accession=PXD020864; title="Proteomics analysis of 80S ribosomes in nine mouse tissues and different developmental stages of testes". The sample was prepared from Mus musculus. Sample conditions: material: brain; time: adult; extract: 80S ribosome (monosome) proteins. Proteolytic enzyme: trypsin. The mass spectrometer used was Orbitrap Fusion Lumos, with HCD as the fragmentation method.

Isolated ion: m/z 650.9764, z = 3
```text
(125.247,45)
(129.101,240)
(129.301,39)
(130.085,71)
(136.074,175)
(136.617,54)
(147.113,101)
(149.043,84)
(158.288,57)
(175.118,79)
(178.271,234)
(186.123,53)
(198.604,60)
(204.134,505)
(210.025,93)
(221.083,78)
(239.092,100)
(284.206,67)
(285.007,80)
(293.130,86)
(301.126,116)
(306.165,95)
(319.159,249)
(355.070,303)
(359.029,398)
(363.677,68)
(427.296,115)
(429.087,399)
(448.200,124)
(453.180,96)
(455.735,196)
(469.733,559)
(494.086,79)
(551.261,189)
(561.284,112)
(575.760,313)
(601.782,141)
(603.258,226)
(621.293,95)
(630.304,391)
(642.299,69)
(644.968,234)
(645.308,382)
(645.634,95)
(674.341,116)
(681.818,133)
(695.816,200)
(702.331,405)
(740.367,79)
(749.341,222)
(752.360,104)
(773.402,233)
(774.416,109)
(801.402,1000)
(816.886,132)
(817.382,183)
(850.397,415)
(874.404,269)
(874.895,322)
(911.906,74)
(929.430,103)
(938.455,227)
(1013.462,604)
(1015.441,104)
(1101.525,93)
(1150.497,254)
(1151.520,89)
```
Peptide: RGQTC[Carbamidomethyl]VVHYTGMLEDGK
Confidence in the match: 99%
Lower-ranked matches: -
Modifications: carbamidomethylation on C5
Calculated monoisotopic mass: 1949.9088 Da
Precursor error: -0.7 ppm
Explained intensity: 70%
From protein: Peptidyl-prolyl cis-trans isomerase FKBP1A (Fkbp1a, P26883)
Protein positions: 19-35
Protein's organism: Mus musculus
Order not shown by the fragments: R1-C5
Peak labels:
801.402: b7
1013.462: y9
469.733: b8++
204.134: y2
850.397: y8
702.331: b6
630.304: b11++
645.308: precursor-NH3+++
575.760: y10++
874.404: b15++
1150.497: y10
319.159: y3
129.101: y1-H2O
644.968: precursor-H2O+++
773.402: a7
938.455: b8
603.258: b5
749.341: y7
695.816: b12++
551.261: b9++
817.382: b14++ M+1
136.074: Imm-Y
601.782: b10++
816.886: b14++
448.200: y4
674.341: a6
301.126: int HY
561.284: y5
752.360: b13++
147.113: y1
453.180: int YTGM
621.293: b11-H2O++
1101.525: b9
293.130: b5-H2O++
130.085: y1-NH3
186.123: y2-H2O